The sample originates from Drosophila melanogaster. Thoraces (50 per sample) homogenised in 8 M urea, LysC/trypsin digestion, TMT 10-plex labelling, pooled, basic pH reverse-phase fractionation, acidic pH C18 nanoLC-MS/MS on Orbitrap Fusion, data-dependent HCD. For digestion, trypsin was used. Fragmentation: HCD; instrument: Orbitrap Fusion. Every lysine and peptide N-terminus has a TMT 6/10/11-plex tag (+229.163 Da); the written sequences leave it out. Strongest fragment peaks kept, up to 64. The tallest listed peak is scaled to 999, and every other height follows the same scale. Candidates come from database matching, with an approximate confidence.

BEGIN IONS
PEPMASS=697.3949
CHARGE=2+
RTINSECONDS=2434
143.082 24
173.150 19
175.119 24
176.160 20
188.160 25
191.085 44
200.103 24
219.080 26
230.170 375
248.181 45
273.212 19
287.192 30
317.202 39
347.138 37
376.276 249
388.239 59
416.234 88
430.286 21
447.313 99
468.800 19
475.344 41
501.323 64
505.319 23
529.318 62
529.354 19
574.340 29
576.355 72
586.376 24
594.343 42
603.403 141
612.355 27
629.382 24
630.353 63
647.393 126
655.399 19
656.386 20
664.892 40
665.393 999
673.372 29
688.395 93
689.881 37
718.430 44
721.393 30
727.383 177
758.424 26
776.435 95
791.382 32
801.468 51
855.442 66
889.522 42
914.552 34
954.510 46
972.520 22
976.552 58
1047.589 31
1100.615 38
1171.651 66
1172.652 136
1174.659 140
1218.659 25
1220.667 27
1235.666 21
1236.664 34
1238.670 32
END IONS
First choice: GELM[+15.9949]DQVK
Estimated probability: 0.99
Could also be: n/a
Chemical formula: C54[13C]8H106N12[15N]2O19S; Error: +4.6 ppm; Explained intensity: 57%; Bonds covered: 7 of 7; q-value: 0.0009; Protein: Mitochondrial import inner membrane translocase subunit (Dmel\CG34132, Q0E8V7); Protein positions: 9-16; Taxon: Drosophila melanogaster; Measured neutral mass: 1392.775 Da; Order not shown by the fragments: none
Fragment ions: tag ion at 230.170, b1 at 287.192, y1 at 376.276, a2 at 388.239, b2 at 416.234, y2 at 475.344, a3 at 501.323, b3 at 529.318, y3-NH3 at 586.376, y3 at 603.403, b4-CH4SO at 612.355, precursor-CH4SO++ at 665.393, y4 at 718.430, b5-CH4SO at 727.383, b5 at 791.382, y5-CH4SO at 801.468, b6-CH4SO at 855.442, y6-CH4SO at 914.552, b7-CH4SO at 954.510